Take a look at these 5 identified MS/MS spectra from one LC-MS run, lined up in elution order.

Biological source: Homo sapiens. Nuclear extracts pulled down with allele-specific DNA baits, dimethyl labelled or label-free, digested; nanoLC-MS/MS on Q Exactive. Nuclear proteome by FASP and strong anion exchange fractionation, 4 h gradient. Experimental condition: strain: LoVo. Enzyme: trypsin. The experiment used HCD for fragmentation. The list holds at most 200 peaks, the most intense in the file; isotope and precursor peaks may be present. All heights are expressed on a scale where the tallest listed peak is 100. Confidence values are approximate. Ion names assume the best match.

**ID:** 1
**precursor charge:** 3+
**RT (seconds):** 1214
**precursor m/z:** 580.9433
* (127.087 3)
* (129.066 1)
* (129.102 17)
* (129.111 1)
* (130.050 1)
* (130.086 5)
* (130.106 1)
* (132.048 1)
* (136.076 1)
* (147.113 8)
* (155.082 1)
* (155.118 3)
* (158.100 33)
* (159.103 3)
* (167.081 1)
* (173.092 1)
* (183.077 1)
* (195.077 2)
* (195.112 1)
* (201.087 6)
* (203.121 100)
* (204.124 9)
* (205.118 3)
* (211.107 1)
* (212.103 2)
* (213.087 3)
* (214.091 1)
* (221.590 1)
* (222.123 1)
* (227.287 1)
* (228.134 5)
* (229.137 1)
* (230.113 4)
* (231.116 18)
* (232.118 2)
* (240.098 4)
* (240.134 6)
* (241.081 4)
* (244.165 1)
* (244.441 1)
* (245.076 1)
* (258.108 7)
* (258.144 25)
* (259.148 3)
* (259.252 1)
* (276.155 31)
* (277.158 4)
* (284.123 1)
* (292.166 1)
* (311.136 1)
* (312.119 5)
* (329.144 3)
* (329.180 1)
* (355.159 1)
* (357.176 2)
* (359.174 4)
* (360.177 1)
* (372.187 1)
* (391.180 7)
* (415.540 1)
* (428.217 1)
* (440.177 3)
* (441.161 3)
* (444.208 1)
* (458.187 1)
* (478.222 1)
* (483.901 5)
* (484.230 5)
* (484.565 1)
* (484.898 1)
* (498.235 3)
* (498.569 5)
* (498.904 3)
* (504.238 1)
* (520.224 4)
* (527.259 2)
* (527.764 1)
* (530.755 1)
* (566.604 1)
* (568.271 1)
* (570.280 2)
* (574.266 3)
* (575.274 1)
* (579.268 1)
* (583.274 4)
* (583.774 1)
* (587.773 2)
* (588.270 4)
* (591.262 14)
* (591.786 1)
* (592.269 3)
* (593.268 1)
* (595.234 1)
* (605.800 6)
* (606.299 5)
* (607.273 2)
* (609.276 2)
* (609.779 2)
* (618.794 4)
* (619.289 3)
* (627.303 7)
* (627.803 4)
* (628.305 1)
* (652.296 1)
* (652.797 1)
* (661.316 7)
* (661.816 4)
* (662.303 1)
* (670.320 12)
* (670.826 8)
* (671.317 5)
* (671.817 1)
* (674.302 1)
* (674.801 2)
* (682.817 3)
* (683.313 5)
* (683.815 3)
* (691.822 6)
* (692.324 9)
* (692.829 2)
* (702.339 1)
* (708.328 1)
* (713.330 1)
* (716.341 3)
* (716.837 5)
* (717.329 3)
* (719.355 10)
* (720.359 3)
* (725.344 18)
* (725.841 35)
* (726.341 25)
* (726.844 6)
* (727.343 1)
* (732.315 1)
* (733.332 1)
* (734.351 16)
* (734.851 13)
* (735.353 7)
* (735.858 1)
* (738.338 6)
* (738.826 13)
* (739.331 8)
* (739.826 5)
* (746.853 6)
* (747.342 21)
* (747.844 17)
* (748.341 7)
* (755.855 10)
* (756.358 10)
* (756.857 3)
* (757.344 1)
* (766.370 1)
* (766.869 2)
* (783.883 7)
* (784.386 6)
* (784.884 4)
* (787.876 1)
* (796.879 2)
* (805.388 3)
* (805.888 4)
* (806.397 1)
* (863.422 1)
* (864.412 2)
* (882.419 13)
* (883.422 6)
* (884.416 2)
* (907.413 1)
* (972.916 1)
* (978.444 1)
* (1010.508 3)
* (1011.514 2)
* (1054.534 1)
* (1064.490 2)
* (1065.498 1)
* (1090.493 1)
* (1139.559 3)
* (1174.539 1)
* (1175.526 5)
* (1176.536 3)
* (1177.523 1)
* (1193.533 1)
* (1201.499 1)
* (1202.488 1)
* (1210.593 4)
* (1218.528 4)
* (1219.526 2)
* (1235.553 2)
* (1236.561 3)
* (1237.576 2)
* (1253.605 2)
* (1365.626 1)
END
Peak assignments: 147.11 -> y(1), 276.16 -> y(2), 391.18 -> y(3), 520.22 -> y(4), 591.26 -> y(5), 719.36 -> y(6), 882.42 -> y(7), 1010.51 -> y(8), 1139.56 -> y(9), 570.28 -> y(9)^2+, 1210.59 -> y(10), 605.80 -> y(10)^2+, 670.32 -> y(11)^2+, 734.35 -> y(12)^2+, 783.88 -> y(13)^2+, 733.33 -> b(12)^2+, 129.10 -> y(1)-H2O, 130.09 -> y(1)-NH3, 258.14 -> y(2)-H2O, 864.41 -> y(7)-H2O, 661.32 -> y(11)-H2O^2+, 725.34 -> y(12)-H2O^2+, 725.84 -> y(12)-NH3^2+, 311.14 -> int QEA-H2O, 329.14 -> int QEA, 329.18 -> int AEK, 357.18 -> int VQE, 428.22 -> int VQEA, 444.21 -> int KAED, 458.19 -> int QEAE, 136.08 -> Imm-Y, 259.15 -> y(2)-H2O 13C, 277.16 -> y(2) 13C, 592.27 -> y(5) 13C, 593.27 -> y(5) 13C2, 606.30 -> y(10)^2+ 13C, 661.82 -> y(11)-H2O^2+ 13C, 670.83 -> y(11)^2+ 13C, 720.36 -> y(6) 13C, 726.34 -> y(12)-NH3^2+ 13C, 726.84 -> y(12)-NH3^2+ 13C2, 727.34 -> y(12)-NH3^2+ 13C3, 734.85 -> y(12)^2+ 13C, 735.35 -> y(12)^2+ 13C2, 735.86 -> y(12)^2+ 13C3, 784.39 -> y(13)^2+ 13C, 784.88 -> y(13)^2+ 13C2, 883.42 -> y(7) 13C, 1011.51 -> y(8) 13C
ID: [Carbamyl]-MVQEAEKYKAEDEK
Assignment confidence: very high, 99%
Mods: carbamylation on the N-terminus
Precursor error: +2.6 ppm
Protein: Heat shock cognate 71 kDa protein (HSPA8, P11142)
Residues the ladder does not order: none

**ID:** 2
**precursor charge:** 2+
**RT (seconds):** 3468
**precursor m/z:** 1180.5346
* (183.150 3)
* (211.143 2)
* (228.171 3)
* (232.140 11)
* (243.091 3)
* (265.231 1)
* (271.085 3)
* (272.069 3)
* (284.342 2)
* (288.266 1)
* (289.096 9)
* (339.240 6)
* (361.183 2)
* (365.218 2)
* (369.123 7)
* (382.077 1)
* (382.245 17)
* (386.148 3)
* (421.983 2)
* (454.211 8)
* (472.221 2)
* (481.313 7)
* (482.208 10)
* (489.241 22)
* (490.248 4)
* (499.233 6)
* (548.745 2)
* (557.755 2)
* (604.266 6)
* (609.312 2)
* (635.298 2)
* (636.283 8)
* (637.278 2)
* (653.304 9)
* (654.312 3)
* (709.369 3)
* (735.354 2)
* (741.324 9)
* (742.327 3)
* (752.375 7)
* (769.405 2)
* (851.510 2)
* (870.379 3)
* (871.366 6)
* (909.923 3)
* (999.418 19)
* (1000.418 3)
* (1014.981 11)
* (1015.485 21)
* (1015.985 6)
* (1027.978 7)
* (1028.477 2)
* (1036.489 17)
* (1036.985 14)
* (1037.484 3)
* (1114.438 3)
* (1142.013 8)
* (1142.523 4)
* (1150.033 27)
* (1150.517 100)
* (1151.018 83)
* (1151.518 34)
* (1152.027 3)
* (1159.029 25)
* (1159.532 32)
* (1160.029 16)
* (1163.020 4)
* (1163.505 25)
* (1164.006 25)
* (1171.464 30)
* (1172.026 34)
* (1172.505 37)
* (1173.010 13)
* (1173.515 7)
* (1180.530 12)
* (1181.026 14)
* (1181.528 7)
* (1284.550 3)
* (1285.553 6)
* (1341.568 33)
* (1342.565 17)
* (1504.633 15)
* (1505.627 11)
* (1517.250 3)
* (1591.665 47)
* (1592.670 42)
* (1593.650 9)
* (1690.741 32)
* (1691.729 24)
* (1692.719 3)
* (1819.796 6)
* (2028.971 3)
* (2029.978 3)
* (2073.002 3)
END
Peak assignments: 232.14 -> y(2), 361.18 -> y(3), 489.24 -> y(4), 604.27 -> y(5), 741.32 -> y(6), 870.38 -> y(7), 999.42 -> y(8), 1114.44 -> y(9), 1171.46 -> y(10), 1284.55 -> y(11), 1341.57 -> y(12), 1504.63 -> y(13), 1591.67 -> y(14), 1690.74 -> y(15), 1036.49 -> y(18)^2+, 289.10 -> b(2), 386.15 -> b(3), 499.23 -> b(4), 769.41 -> b(6), 472.22 -> y(4)-NH3, 1027.98 -> y(18)-NH3^2+, 271.09 -> b(2)-H2O, 272.07 -> b(2)-NH3, 369.12 -> b(3)-NH3, 482.21 -> b(4)-NH3, 653.30 -> b(5)-NH3, 752.38 -> b(6)-NH3, 1172.03 -> prec-NH3^2+, 1180.53 -> prec^2+, 183.15 -> int PL-CO, 211.14 -> int PL, 382.25 -> int PLK[Carbamyl], 481.31 -> int PLK[Carbamyl]V, 490.25 -> y(4) 13C, 654.31 -> b(5)-NH3 13C, 742.33 -> y(6) 13C, 1000.42 -> y(8) 13C, 1028.48 -> y(18)-NH3^2+ 13C, 1036.99 -> y(18)^2+ 13C, 1037.48 -> y(18)^2+ 13C2, 1181.03 -> prec^2+ 13C, 1181.53 -> prec^2+ 13C2, 1342.57 -> y(12) 13C, 1505.63 -> y(13) 13C, 1592.67 -> y(14) 13C
ID: QC[Carbamidomethyl]PLK[Carbamyl]VSYGIGDEEHDQEGR
Assignment confidence: very high, 98%
Mods: carbamidomethylation on C2 and carbamylation on K5
Precursor error: +2.0 ppm
Protein: DNA repair nuclease/redox regulator APEX1 (APEX1, P27695)
Residues the ladder does not order: Q1-C2, G19-R20

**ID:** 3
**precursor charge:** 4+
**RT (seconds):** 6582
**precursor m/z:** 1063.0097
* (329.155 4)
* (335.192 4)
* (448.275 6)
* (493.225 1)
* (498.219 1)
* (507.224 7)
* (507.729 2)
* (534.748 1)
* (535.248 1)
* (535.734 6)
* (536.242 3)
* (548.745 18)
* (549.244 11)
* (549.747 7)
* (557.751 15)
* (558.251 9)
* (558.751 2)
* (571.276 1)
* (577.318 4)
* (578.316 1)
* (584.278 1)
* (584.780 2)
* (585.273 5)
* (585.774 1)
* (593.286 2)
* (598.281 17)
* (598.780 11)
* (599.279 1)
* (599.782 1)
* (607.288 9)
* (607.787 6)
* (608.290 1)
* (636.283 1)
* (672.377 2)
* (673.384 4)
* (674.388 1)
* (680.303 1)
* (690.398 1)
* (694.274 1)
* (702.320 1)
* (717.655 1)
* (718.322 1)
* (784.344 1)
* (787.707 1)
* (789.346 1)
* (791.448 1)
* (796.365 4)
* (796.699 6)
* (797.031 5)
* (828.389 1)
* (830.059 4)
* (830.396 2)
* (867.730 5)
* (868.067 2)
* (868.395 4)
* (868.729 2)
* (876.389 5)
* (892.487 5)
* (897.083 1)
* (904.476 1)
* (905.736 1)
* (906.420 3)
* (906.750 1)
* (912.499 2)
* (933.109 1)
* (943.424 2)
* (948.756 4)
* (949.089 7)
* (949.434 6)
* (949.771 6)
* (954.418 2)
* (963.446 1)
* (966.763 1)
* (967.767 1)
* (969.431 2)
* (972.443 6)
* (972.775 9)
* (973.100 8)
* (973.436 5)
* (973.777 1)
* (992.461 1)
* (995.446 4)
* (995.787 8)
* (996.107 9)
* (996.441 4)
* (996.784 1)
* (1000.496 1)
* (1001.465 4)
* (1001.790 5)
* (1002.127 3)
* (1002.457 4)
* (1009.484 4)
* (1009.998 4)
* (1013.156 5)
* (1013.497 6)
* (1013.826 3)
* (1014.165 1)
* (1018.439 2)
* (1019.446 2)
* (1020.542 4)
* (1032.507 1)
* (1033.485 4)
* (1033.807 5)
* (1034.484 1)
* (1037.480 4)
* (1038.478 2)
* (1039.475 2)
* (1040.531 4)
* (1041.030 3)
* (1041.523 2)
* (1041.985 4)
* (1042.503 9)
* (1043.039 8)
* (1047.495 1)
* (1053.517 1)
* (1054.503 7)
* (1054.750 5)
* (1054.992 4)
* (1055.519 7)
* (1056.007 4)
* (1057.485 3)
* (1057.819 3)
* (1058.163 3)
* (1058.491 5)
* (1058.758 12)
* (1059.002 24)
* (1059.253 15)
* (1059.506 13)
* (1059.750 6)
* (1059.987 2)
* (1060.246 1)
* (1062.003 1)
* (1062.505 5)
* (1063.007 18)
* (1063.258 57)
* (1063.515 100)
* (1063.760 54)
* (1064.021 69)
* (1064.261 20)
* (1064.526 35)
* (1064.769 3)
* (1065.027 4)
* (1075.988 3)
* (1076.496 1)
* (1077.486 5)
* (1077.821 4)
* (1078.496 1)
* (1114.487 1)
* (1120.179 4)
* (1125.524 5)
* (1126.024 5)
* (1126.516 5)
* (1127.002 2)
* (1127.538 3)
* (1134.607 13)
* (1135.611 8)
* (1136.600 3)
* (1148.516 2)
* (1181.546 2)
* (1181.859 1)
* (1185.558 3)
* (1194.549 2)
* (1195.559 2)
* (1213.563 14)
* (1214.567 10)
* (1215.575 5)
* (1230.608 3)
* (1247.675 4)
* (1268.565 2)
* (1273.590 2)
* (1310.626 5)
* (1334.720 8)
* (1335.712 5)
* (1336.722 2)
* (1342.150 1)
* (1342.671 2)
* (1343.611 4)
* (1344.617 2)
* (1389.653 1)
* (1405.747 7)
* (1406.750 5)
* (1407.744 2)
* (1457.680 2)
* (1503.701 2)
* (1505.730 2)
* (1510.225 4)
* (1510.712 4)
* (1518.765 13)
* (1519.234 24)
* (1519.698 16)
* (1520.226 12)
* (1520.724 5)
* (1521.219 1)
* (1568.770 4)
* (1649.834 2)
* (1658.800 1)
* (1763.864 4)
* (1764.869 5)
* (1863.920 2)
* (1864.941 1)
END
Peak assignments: 335.19 -> y(3), 448.28 -> y(4), 577.32 -> y(5), 690.40 -> y(6), 791.45 -> y(7), 892.49 -> y(8), 1020.54 -> y(9), 1134.61 -> y(10), 1247.68 -> y(11), 1334.72 -> y(12), 1405.75 -> y(13), 1763.86 -> y(16), 1000.50 -> y(18)^2+, 329.16 -> b(3), 702.32 -> b(6), 789.35 -> b(7), 876.39 -> b(8), 507.22 -> b(9)^2+, 1114.49 -> b(10), 557.75 -> b(10)^2+, 1213.56 -> b(11), 607.29 -> b(11)^2+, 1310.63 -> b(12), 636.28 -> b(17)^3+, 1075.99 -> b(19)^2+, 717.66 -> b(19)^3+, 1125.52 -> b(20)^2+, 796.37 -> b(21)^3+, 867.73 -> b(23)^3+, 905.74 -> b(24)^3+, 948.76 -> b(25)^3+, 972.44 -> b(26)^3+, 1001.47 -> b(27)^3+, 673.38 -> y(6)-NH3, 1510.23 -> y(27)-NH3^2+, 995.45 -> b(9)-H2O, 498.22 -> b(9)-H2O^2+, 548.75 -> b(10)-H2O^2+, 1195.56 -> b(11)-H2O, 598.28 -> b(11)-H2O^2+, 1185.56 -> a(11), 1058.76 -> prec-NH3^4+, 1063.01 -> prec^4+, 694.27 -> int PEQSHD, 507.73 -> b(9)^2+ 13C, 549.24 -> b(10)-H2O^2+ 13C, 549.75 -> b(10)-H2O^2+ 13C2, 558.25 -> b(10)^2+ 13C, 558.75 -> b(10)^2+ 13C2, 598.78 -> b(11)-H2O^2+ 13C, 599.28 -> b(11)-H2O^2+ 13C2, 599.78 -> b(11)-H2O^2+ 13C3, 607.79 -> b(11)^2+ 13C, 608.29 -> b(11)^2+ 13C2, 674.39 -> y(6)-NH3 13C, 796.70 -> b(21)^3+ 13C, 797.03 -> b(21)^3+ 13C2, 868.07 -> b(23)^3+ 13C, 868.40 -> b(23)^3+ 13C2, 868.73 -> b(23)^3+ 13C3, 949.09 -> b(25)^3+ 13C, 972.78 -> b(26)^3+ 13C, 996.44 -> b(9)-H2O 13C, 1059.00 -> prec-NH3^4+ 13C, 1059.25 -> prec-NH3^4+ 13C2, 1059.51 -> prec-NH3^4+ 13C3, 1063.26 -> prec^4+ 13C, 1063.52 -> prec^4+ 13C2, 1063.76 -> prec^4+ 13C3, 1076.50 -> b(19)^2+ 13C, 1126.02 -> b(20)^2+ 13C, 1126.52 -> b(20)^2+ 13C2, 1135.61 -> y(10) 13C, 1214.57 -> b(11) 13C, 1215.58 -> b(11) 13C2, 1335.71 -> y(12) 13C, 1336.72 -> y(12) 13C2, 1406.75 -> y(13) 13C, 1407.74 -> y(13) 13C2, 1764.87 -> y(16) 13C
ID: RGDEMLSSHTVPEQSHDMLVHVDNEASINQTTLELSTK
Assignment confidence: very high, 99%
Mods: none
Precursor error: +0.8 ppm
Protein: snRNA-activating protein complex subunit 5 (SNAPC5, O75971)
Residues the ladder does not order: R1-D3, E4-L6, E13-D17, M18-L19, S36-K38

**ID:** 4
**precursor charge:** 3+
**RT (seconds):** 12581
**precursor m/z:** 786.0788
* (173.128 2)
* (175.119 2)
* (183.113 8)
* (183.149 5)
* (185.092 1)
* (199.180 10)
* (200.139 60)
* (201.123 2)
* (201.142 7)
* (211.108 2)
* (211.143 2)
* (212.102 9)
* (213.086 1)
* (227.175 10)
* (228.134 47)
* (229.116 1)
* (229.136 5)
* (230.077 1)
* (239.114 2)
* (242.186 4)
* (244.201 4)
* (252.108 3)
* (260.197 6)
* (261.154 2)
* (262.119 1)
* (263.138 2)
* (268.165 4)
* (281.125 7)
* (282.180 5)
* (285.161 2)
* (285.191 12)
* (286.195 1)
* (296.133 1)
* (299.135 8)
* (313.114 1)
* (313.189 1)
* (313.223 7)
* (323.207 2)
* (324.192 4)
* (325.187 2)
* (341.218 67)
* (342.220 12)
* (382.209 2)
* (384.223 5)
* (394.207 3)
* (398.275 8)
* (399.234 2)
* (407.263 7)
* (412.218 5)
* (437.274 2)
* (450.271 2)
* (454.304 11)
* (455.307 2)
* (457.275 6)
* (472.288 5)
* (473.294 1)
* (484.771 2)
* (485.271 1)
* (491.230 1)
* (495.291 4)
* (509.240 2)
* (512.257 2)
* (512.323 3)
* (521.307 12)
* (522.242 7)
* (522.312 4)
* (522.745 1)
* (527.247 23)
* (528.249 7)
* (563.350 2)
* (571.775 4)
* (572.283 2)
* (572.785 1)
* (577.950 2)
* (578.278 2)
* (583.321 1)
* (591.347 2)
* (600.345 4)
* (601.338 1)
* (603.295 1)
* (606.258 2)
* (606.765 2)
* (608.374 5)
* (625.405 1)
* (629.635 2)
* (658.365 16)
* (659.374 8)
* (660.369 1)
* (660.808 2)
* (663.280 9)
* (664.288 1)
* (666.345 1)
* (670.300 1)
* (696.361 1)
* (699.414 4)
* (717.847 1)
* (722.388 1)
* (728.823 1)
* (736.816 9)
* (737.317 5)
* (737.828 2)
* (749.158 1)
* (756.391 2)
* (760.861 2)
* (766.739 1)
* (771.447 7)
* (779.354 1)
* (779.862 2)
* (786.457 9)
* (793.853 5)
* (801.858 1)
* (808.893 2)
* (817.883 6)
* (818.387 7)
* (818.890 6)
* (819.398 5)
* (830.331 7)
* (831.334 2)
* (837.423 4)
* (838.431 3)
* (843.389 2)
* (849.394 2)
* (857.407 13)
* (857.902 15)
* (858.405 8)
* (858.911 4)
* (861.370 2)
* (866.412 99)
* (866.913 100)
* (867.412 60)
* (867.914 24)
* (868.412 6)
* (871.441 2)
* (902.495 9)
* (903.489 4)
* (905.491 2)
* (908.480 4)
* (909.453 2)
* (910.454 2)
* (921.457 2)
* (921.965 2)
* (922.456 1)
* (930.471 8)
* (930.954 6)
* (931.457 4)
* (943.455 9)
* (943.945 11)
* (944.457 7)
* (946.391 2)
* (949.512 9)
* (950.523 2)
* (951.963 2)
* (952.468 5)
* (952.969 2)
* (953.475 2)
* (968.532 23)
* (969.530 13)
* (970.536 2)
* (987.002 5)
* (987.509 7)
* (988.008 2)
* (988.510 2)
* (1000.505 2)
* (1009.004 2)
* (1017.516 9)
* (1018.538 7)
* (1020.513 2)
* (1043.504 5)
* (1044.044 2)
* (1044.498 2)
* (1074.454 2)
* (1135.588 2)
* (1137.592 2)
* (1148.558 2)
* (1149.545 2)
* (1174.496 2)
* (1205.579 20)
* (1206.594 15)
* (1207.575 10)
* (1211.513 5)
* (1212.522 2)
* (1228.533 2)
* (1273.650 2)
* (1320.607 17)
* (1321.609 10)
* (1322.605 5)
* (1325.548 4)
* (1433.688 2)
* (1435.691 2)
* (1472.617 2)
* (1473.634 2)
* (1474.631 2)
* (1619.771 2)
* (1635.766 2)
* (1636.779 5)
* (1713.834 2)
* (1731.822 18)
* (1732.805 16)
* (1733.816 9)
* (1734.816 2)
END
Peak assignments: 260.20 -> y(2), 407.26 -> y(3), 521.31 -> y(4), 261.15 -> y(4)^2+, 658.37 -> y(5), 771.45 -> y(6), 902.50 -> y(7), 1017.52 -> y(8), 1148.56 -> y(9), 1205.58 -> y(10), 603.30 -> y(10)^2+, 1320.61 -> y(11), 660.81 -> y(11)^2+, 1433.69 -> y(12), 760.86 -> y(13)^2+, 817.88 -> y(15)^2+, 1731.82 -> y(16), 866.41 -> y(16)^2+, 951.96 -> y(17)^2+, 228.13 -> b(2), 341.22 -> b(3), 454.30 -> b(4), 625.41 -> b(5), 242.19 -> y(2)-H2O, 857.41 -> y(16)-H2O^2+, 943.46 -> y(17)-NH3^2+, 211.11 -> b(2)-NH3, 323.21 -> b(3)-H2O, 324.19 -> b(3)-NH3, 437.27 -> b(4)-NH3, 608.37 -> b(5)-NH3, 909.45 -> b(17)-H2O^2+, 200.14 -> a(2), 313.22 -> a(3), 173.13 -> int SL-CO, 183.11 -> int SL-H2O, 199.18 -> int LI-CO, 201.12 -> int SL, 212.10 -> int PGG, 227.18 -> int LI, 229.12 -> int LD, 252.11 -> int HN, 262.12 -> int NF, 285.19 -> int LK[Carbamyl], 299.14 -> int PGGS, 398.28 -> int ILK[Carbamyl], 412.22 -> int PGGSL, 512.26 -> int LHNF, 527.25 -> int PGGSLD, 201.14 -> a(2) 13C, 229.14 -> b(2) 13C, 286.20 -> int LK[Carbamyl] 13C, 342.22 -> b(3) 13C, 455.31 -> b(4) 13C, 522.31 -> y(4) 13C, 528.25 -> int PGGSLD 13C, 659.37 -> y(5) 13C, 818.39 -> y(15)^2+ 13C, 818.89 -> y(15)^2+ 13C2, 819.40 -> y(15)^2+ 13C3, 857.90 -> y(16)-H2O^2+ 13C, 858.41 -> y(16)-H2O^2+ 13C2, 858.91 -> y(16)-H2O^2+ 13C3, 866.91 -> y(16)^2+ 13C, 867.41 -> y(16)^2+ 13C2, 867.91 -> y(16)^2+ 13C3, 1321.61 -> y(11) 13C, 1322.61 -> y(11) 13C2
ID: NLILK[Carbamyl]PGGSLDGMDMLHNFLK
Assignment confidence: very high, 99%
Mods: carbamylation on K5
Precursor error: +2.8 ppm
Protein: Neurolysin, mitochondrial (NLN, Q9BYT8)
Residues the ladder does not order: N1-L2, L20-K21

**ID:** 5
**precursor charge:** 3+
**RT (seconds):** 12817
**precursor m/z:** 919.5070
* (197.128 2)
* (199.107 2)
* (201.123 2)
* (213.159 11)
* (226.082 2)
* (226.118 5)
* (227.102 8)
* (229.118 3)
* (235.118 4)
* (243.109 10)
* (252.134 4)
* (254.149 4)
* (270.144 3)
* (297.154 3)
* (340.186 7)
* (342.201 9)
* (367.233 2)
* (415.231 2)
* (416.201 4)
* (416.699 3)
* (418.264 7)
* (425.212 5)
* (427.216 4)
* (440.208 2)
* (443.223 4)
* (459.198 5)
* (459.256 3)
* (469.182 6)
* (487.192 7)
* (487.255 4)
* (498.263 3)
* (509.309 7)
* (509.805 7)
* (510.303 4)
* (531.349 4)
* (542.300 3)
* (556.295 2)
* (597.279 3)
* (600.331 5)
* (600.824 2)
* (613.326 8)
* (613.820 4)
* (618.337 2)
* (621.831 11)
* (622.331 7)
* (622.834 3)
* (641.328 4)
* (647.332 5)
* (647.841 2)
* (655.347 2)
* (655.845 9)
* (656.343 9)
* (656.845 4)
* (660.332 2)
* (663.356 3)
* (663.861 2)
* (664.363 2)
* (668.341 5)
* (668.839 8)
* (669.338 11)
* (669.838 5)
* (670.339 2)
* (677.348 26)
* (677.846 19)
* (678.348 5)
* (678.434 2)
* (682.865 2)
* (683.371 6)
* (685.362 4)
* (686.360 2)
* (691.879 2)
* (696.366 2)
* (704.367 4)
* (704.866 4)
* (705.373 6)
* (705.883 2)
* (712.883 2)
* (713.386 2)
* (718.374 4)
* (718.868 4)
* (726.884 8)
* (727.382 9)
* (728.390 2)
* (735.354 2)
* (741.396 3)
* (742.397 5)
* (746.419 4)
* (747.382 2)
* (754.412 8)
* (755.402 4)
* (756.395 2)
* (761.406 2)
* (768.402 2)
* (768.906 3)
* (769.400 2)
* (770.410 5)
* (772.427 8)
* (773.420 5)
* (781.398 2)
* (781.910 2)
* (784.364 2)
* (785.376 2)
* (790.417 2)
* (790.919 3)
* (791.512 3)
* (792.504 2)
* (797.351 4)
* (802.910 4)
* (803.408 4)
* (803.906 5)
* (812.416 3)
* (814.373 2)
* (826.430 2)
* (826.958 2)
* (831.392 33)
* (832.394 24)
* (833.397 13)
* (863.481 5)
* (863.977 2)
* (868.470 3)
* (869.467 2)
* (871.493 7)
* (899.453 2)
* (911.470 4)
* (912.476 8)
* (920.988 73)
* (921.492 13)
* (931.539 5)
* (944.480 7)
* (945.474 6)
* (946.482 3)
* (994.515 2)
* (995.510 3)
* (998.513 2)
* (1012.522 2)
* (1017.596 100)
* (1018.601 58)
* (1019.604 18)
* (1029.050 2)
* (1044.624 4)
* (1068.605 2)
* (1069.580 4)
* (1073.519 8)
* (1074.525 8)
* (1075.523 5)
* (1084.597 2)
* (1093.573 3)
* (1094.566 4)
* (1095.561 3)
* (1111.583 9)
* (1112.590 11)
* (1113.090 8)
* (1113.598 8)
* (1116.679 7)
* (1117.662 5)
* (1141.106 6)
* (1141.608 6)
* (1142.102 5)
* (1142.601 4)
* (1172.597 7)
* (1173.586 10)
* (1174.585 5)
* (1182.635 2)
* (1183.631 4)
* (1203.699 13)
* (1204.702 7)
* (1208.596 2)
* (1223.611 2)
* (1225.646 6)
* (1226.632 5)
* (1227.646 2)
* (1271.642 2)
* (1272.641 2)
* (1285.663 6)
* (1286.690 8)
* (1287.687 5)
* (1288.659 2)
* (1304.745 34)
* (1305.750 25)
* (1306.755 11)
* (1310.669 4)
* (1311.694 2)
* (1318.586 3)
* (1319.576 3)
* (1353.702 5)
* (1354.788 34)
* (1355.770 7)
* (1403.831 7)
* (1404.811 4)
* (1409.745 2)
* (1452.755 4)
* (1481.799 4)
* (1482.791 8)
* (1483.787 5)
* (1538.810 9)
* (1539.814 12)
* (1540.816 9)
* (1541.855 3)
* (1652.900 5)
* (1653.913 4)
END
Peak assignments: 418.26 -> y(4), 531.35 -> y(5), 791.51 -> y(7), 1017.60 -> y(9), 509.31 -> y(9)^2+, 1116.68 -> y(10), 1203.70 -> y(11), 1304.75 -> y(12), 1403.83 -> y(13), 911.47 -> b(8), 1012.52 -> b(9), 1111.58 -> b(10), 556.30 -> b(10)^2+, 1225.65 -> b(11), 613.33 -> b(11)^2+, 1353.70 -> b(12), 677.35 -> b(12)^2+, 1452.76 -> b(13), 726.88 -> b(13)^2+, 201.12 -> y(4)-NH3^2+, 440.21 -> b(4)-NH3, 747.38 -> b(7)-NH3, 994.52 -> b(9)-H2O, 995.51 -> b(9)-NH3, 1093.57 -> b(10)-H2O, 1094.57 -> b(10)-NH3, 1208.60 -> b(11)-NH3, 668.34 -> b(12)-H2O^2+, 668.84 -> b(12)-NH3^2+, 718.37 -> b(13)-NH3^2+, 768.40 -> b(14)-H2O^2+, 768.91 -> b(14)-NH3^2+, 812.42 -> b(15)-NH3^2+, 340.19 -> int PEL, 443.22 -> int TVNQ, 487.26 -> int PELF, 669.34 -> b(12)-NH3^2+ 13C, 669.84 -> b(12)-NH3^2+ 13C2, 670.34 -> b(12)-NH3^2+ 13C3, 677.85 -> b(12)^2+ 13C, 678.35 -> b(12)^2+ 13C2, 727.38 -> b(13)^2+ 13C, 1018.60 -> y(9) 13C, 1019.60 -> y(9) 13C2, 1095.56 -> b(10)-NH3 13C, 1112.59 -> b(10) 13C, 1113.60 -> b(10) 13C2, 1204.70 -> y(11) 13C, 1305.75 -> y(12) 13C, 1306.76 -> y(12) 13C2
ID: [Carbamyl]-LGDKIHGFTVNQVTSVPELFLTAVK
Assignment confidence: high, 90%
Mods: carbamylation on the N-terminus
Precursor error: +3.0 ppm
Protein: Presequence protease, mitochondrial (PITRM1, Q5JRX3)
Residues the ladder does not order: L1-F8, P17-E18, L19-F20, T22-K25
Likely co-fragmented peptide: LVEMGPAGAQFLGPVIVEIPHFGSMR, 3+, precursor 918.15. Ions: 213.16 -> b(2), 342.20 -> b(3), 597.28 -> y(5), 831.39 -> y(7), 944.48 -> y(8), 1073.52 -> y(9), 1271.64 -> b(13), 1481.80 -> y(13), 1538.81 -> y(14)